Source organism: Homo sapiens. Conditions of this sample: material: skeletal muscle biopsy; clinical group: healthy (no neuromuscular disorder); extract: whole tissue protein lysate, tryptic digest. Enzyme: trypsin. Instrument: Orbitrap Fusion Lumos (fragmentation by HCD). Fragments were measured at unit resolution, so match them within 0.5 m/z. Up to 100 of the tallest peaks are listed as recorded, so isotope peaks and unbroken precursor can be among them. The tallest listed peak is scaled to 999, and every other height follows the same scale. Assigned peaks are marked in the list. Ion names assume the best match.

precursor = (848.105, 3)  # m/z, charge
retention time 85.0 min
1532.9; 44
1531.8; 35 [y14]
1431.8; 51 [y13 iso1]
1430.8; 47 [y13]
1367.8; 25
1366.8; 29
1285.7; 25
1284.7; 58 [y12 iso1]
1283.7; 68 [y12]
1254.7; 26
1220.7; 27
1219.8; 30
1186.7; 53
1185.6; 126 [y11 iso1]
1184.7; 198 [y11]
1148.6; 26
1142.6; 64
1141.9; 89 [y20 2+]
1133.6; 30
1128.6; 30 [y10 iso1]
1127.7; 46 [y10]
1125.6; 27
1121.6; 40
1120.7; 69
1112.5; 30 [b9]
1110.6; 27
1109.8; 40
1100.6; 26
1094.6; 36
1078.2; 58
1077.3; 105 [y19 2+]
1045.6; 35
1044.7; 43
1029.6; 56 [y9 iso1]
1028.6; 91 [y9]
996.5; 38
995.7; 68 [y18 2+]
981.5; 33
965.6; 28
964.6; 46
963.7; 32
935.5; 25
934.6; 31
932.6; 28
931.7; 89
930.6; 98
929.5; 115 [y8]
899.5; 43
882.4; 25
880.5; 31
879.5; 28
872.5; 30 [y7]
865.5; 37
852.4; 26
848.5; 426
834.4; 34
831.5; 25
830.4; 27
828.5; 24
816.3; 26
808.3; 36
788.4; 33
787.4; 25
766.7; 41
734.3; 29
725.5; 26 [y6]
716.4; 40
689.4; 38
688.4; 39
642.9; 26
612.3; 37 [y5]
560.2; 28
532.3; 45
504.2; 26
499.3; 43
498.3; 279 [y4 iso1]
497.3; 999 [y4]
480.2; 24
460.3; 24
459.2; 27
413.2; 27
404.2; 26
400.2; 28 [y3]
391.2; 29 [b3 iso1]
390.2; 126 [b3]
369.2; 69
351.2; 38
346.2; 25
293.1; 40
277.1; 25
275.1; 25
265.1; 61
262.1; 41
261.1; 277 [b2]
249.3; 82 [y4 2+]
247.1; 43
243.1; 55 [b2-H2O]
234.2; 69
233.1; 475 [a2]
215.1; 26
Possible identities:
1) FLEYETDLTFVGVVGM[+15.9949]LDPPRK, probability 0.99
PTMs: oxidation on M16
Calculated mass: 2541.2825 Da
Explained intensity: 55%
Backbone bonds with an ion: 15 of 21
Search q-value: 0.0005
Neutral mass: 2541.293 Da
Stretches of unproven order: F1-L2, E5-L8, P20-K22